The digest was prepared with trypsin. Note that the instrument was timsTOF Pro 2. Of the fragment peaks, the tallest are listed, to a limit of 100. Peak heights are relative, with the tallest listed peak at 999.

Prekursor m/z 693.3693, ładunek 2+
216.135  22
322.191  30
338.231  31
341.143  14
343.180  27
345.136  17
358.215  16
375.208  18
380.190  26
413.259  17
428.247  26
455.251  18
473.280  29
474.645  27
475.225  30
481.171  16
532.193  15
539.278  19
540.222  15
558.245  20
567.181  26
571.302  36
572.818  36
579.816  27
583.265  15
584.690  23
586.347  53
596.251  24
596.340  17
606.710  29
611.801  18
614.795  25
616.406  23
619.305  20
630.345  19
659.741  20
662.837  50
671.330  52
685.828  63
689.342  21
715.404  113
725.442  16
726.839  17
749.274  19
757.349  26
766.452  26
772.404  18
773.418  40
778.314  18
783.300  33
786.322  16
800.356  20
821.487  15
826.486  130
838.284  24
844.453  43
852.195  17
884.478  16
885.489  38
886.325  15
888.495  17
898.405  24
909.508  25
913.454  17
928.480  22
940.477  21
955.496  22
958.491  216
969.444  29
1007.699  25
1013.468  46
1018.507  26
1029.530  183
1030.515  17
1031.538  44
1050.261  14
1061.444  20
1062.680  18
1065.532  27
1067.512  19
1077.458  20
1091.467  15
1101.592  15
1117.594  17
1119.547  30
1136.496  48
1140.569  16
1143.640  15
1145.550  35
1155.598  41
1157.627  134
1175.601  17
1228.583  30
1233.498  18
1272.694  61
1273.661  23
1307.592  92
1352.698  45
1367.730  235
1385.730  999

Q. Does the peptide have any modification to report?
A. The answer is no.

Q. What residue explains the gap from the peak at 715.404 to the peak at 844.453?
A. Peak-to-peak difference 129.049; matches glutamate (E), residue mass 129.043.

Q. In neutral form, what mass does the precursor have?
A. 1384.724 Da = 2 × (m/z − 1.00728).

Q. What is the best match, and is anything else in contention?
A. LDKANEEIAQVR, probability 99%

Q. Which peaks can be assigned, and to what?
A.
358.215  y6++
428.247  b4
473.280  y4
671.330  b6
715.404  y6
844.453  y7
913.454  b8
940.477  y8-H2O
958.491  y8
1029.530  y9
1157.627  y10
1385.730  parent

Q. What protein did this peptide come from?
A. Transforming acidic coiled-coil-containing protein 1 (TACC1, O75410), residues 741 to 752.

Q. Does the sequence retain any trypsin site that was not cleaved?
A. 1, located after K3.

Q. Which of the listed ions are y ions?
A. y4, y6, y7, y8, y9 and y10.